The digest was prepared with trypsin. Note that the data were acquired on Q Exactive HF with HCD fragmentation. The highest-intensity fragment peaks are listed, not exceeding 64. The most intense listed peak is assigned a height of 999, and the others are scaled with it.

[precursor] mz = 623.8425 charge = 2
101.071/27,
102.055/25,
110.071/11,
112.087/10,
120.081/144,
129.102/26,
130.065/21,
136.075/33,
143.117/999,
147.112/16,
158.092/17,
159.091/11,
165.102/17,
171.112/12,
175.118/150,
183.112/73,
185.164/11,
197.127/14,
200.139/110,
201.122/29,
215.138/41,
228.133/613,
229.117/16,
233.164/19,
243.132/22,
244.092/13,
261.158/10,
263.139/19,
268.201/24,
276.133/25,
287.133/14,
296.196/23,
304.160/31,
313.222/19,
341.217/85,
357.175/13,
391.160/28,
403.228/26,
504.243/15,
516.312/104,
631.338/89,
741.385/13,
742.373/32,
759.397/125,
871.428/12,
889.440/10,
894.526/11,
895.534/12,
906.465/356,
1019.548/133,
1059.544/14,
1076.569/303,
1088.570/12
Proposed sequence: [+57.0215]-IGIFQDLVER
Match probability: 0.85
Modified residues: carbamidomethylation on the N-terminus
Elemental formula: C56H91N15O17
Theoretical neutral mass: 1245.6717 Da
Error: -1.0 ppm
Share of listed intensity explained: 90%
Neutral mass: 1245.670 Da
Annotation: 175.118 [y1+] | 304.160 [y2+] | 403.228 [y3+] | 516.312 [y4+] | 631.338 [y5+] | 759.397 [y6+] | 906.465 [y7+] | 1019.548 [y8+] | 1076.569 [y9+] | 171.112 [b1+] | 228.133 [b2+] | 341.217 [b3+] | 158.092 [y1-NH3+] | 287.133 [y2-NH3+] | 741.385 [y6-H2O+] | 742.373 [y6-NH3+] | 889.440 [y7-NH3+] | 1059.544 [y9-NH3+] | 143.117 [a1+] | 200.139 [a2+] | 313.222 [a3+] | 201.122 [int. DL-CO] | 229.117 [int. DL] | 233.164 [int. IF-CO] | 244.092 [int. QD] | 261.158 [int. IF] | 276.133 [int. FQ] | 357.175 [int. QDL] | 391.160 [int. FQD] | 504.243 [int. IFQD] | 101.071 [immonium Q] | 102.055 [immonium E] | 112.087 [immonium R-NH3] | 120.081 [immonium F]